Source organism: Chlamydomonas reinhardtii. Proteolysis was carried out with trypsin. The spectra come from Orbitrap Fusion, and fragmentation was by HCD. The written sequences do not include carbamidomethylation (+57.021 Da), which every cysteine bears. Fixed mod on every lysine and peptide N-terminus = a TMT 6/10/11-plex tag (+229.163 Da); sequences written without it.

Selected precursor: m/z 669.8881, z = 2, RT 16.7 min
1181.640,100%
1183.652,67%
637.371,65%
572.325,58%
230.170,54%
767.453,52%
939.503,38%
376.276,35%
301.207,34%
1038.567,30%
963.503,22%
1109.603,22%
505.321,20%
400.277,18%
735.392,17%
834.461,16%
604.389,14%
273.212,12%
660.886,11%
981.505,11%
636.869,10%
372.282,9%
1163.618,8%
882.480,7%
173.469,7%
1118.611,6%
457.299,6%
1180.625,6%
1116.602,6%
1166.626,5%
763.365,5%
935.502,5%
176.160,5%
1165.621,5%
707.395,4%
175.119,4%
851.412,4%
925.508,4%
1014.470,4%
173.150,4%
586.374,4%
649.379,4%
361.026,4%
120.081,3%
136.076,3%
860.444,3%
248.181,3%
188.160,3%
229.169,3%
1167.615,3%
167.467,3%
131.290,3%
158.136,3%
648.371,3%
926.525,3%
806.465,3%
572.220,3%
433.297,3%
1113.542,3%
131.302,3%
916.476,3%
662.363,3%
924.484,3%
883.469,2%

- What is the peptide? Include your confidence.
  AVGDYVEK (confidence 99%)

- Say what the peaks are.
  [(136.08, "immonium Y"), (230.17, "whole tag"), (273.21, "a1"), (301.21, "b1"), (372.28, "a2"), (376.28, "y1"), (400.28, "b2"), (457.30, "b3"), (505.32, "y2"), (572.33, "b4"), (586.37, "y3-H2O"), (604.39, "y3"), (660.89, "precursor-H2O++"), (707.40, "a5"), (735.39, "b5"), (767.45, "y4"), (806.47, "a6"), (834.46, "b6"), (882.48, "y5"), (935.50, "a7"), (939.50, "y6"), (963.50, "b7"), (1038.57, "y7")]

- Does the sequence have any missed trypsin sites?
  Zero.